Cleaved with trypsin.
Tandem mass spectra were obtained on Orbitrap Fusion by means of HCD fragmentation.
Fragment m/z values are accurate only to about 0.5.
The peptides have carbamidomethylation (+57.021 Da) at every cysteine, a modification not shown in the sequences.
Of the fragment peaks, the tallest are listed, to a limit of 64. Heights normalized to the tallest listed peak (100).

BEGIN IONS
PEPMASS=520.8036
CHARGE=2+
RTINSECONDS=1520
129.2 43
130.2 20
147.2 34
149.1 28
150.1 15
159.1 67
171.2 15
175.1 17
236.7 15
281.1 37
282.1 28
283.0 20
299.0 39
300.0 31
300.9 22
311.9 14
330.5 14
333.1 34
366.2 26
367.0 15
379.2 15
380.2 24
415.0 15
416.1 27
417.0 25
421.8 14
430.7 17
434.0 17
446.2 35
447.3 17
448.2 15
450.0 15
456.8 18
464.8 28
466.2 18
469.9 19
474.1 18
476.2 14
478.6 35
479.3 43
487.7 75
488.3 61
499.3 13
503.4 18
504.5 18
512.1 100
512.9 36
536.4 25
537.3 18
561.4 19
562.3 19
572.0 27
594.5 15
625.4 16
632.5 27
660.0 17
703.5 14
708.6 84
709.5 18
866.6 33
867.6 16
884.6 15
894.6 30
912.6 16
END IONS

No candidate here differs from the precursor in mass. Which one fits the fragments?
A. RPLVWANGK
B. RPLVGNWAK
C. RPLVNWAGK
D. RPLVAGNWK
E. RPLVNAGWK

Option D, RPLVAGNWK. The counts of b and y ions that match are 6 for A, 6 for B, 6 for C, 11 for D and 8 for E.

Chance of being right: 0.99
Peak assignments:
m/z 147.2: y_1 +K
m/z 333.1: y_2 +W
m/z 884.6: y_8
m/z 466.2: b_4
m/z 594.5: b_6 +AG
m/z 708.6: b_7 +N
m/z 894.6: b_8 +W
m/z 129.2: a_1
m/z 512.1: prec-H2O++
m/z 159.1: immonium W
m/z 709.5: b_7 iso1